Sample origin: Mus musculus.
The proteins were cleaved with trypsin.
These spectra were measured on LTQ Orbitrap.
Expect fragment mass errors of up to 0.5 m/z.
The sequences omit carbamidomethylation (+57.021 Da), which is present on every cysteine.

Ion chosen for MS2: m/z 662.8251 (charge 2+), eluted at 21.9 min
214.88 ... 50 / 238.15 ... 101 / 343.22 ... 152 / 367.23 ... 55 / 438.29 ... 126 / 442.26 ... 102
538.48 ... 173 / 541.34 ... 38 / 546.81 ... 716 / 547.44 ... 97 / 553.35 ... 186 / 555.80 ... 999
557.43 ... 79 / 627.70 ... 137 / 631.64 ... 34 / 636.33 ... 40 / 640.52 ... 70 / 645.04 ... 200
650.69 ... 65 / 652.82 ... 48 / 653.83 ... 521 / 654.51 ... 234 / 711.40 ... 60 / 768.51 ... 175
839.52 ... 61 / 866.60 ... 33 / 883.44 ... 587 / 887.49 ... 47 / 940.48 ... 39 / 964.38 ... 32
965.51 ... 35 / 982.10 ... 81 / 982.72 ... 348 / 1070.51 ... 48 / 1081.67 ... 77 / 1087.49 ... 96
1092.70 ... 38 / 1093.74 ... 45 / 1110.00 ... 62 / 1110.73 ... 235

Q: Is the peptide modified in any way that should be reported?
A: Yes, a heavy SILAC label on R12.

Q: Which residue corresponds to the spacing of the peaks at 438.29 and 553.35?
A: The separation is 115.06, consistent with aspartate (D) at residue mass 115.03.

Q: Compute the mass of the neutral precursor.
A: 1323.636 Da, found by subtracting 1.00728 from the m/z and multiplying the difference by 2.

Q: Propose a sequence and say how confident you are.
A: TIQVDNTDAEGR[+6.0201] [99%]

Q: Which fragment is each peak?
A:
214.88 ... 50 unknown / 238.15 ... 101 y_2 / 343.22 ... 152 b_3 / 367.23 ... 55 y_3 / 438.29 ... 126 y_4 / 442.26 ... 102 b_4
538.48 ... 173 unknown / 541.34 ... 38 unknown / 546.81 ... 716 y_10-H2O^2 / 547.44 ... 97 unknown / 553.35 ... 186 y_5 / 555.80 ... 999 y_10^2
557.43 ... 79 b_5 / 627.70 ... 137 unknown / 631.64 ... 34 unknown / 636.33 ... 40 y_6-H2O / 640.52 ... 70 unknown / 645.04 ... 200 unknown
650.69 ... 65 unknown / 652.82 ... 48 unknown / 653.83 ... 521 prec-H2O^2 / 654.51 ... 234 unknown / 711.40 ... 60 unknown / 768.51 ... 175 y_7
839.52 ... 61 unknown / 866.60 ... 33 unknown / 883.44 ... 587 y_8 / 887.49 ... 47 b_8 / 940.48 ... 39 b_9-H2O / 964.38 ... 32 y_9-H2O
965.51 ... 35 y_9-NH3 / 982.10 ... 81 unknown / 982.72 ... 348 y_9 / 1070.51 ... 48 b_10-NH3 / 1081.67 ... 77 unknown / 1087.49 ... 96 b_10
1092.70 ... 38 y_10-H2O / 1093.74 ... 45 unknown / 1110.00 ... 62 unknown / 1110.73 ... 235 y_10

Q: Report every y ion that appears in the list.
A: y2, y3, y4, y5, y7, y8, y9 and y10.